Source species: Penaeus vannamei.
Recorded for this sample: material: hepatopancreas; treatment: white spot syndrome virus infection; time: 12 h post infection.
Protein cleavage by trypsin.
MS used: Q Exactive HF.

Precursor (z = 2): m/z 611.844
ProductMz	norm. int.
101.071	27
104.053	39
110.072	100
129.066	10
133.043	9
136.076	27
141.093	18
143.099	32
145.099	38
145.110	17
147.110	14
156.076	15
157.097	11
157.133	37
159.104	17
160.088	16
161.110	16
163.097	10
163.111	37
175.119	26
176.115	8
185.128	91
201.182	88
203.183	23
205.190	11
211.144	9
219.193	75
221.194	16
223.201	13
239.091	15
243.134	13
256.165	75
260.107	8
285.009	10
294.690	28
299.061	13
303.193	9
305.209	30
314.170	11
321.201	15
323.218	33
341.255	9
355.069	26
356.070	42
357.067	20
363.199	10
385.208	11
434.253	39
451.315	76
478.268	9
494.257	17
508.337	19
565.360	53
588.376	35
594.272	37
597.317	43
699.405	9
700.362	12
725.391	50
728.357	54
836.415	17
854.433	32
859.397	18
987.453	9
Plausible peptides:
1. LAALEC[+57.0215]GGK[+304.2054] (99%)
Modified residues: carbamidomethylation on C6 and an iTRAQ 8-plex tag on K9 | Theoretical neutral mass: 1221.6694 Da | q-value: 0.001 | Protein: Elongation factor 1-delta protein (C7M84_015318, A0A3R7LWV0) | Position in protein: 191-199 | Organism: Penaeus vannamei | Measured neutral mass: 1221.673 Da | Residues whose order the peaks leave open: L1-A2
Ions assigned:
mz,ion
133.043,imm. C(cam)
157.133,a2+
185.128,b2+
256.165,b3+
314.170,ALE internal
363.199,y4++
385.208,AALE internal
451.315,y1+
508.337,y2+
565.360,y3+
725.391,y4+
836.415,y5-H2O+
854.433,y5+